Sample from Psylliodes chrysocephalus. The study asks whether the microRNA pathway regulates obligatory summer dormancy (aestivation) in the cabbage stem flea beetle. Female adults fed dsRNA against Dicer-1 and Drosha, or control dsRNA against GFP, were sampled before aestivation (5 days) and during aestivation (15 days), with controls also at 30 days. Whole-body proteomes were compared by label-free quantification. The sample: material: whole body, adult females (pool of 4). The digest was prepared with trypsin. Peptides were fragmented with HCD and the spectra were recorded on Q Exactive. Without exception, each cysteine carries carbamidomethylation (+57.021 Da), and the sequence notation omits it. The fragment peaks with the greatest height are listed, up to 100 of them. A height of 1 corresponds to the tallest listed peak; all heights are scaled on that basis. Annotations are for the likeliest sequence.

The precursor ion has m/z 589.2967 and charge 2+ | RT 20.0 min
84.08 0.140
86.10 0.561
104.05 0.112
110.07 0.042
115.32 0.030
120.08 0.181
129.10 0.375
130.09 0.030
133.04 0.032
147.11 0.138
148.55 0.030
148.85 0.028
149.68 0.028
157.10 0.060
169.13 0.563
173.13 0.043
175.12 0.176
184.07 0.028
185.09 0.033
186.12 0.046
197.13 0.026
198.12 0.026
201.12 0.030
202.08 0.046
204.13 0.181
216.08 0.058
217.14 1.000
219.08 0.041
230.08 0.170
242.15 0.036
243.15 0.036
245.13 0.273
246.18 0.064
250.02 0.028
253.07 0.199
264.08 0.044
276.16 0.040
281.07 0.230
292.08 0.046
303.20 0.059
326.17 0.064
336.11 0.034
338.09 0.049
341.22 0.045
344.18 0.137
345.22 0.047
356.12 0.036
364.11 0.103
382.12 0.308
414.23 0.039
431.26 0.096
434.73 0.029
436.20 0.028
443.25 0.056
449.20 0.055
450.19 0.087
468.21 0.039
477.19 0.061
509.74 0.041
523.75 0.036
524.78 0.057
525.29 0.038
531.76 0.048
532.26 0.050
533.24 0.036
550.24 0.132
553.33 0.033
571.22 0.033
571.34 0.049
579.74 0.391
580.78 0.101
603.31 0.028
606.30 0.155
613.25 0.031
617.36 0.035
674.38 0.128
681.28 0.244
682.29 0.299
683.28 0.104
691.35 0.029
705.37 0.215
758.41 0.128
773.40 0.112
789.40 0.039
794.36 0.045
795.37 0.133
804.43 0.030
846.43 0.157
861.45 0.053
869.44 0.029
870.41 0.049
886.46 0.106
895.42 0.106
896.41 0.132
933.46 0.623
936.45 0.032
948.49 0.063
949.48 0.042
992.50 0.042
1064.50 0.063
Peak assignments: {"y1 +K": 147.11, "y2 +G": 204.13, "y3 +V": 303.20, "y4 +Q": 431.26, "y6 +SV": 617.36, "y7 +G": 674.38, "y8 +D": 789.40, "y9 +G": 846.43, "y10 +S": 933.46, "y11 +M": 1064.50, "b2 +IM": 245.13, "y1-H2O": 129.10, "y1-NH3": 130.09, "y2-H2O": 186.12, "y4-NH3": 414.23, "y11-H2O(2+)": 523.75, "a2": 217.14, "precursor-NH3(2+)": 580.78, "immonium K-NH3": 84.08, "immonium L/I": 86.10, "immonium M": 104.05}
Likeliest peptide: IMSGDGSVQVGK [very strong, 99%]
Error: -1.7 ppm; Explained intensity: 39%; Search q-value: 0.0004; Organism: Psylliodes chrysocephalus; Measured neutral mass: 1176.579 Da; Stretches of unproven order: S7-V8
Probable co-eluting peptide: NDSGVVTCVAR, 2+, precursor 589.28. Ions: y1 175.12, b2 230.08, y3 345.22, y5 606.30, y6 705.37, y8 861.45, y9 948.49